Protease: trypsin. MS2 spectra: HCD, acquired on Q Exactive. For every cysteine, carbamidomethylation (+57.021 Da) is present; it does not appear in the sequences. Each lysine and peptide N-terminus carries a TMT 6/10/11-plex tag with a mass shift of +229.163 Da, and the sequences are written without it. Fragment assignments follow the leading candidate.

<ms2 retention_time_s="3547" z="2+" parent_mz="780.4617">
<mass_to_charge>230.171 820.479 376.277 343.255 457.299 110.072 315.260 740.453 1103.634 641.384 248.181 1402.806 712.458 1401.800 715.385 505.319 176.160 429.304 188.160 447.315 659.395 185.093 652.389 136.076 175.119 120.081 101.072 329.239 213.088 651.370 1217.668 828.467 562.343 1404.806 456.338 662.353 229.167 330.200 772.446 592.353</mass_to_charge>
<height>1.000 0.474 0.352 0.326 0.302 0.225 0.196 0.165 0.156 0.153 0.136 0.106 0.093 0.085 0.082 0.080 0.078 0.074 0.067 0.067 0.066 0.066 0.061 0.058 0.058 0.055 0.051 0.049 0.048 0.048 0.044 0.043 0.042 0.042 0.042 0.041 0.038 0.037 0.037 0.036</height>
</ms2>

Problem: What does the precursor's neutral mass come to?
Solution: Using (m/z − 1.00728) × 2, the mass is 1558.909 Da.

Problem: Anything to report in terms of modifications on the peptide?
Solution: None.

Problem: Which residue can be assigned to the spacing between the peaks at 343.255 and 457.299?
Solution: A difference of 114.044 is observed; it matches asparagine (N), residue mass 114.043.

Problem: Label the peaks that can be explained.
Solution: 376.28 = y1 | 505.32 = y2 | 652.39 = y3 | 820.48 = y5 | 1103.63 = y8 | 1217.67 = y9 | 343.26 = b1 | 457.30 = b2 | 641.38 = b4 | 740.45 = b5 | 315.26 = a1 | 429.30 = a2 | 712.46 = a5 | 185.09 = internal PS | 120.08 = imm. F | 230.17 = intact tag

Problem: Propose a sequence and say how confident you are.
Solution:
1. LNPSVPAFEK, probability 0.99

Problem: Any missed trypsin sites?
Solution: None present.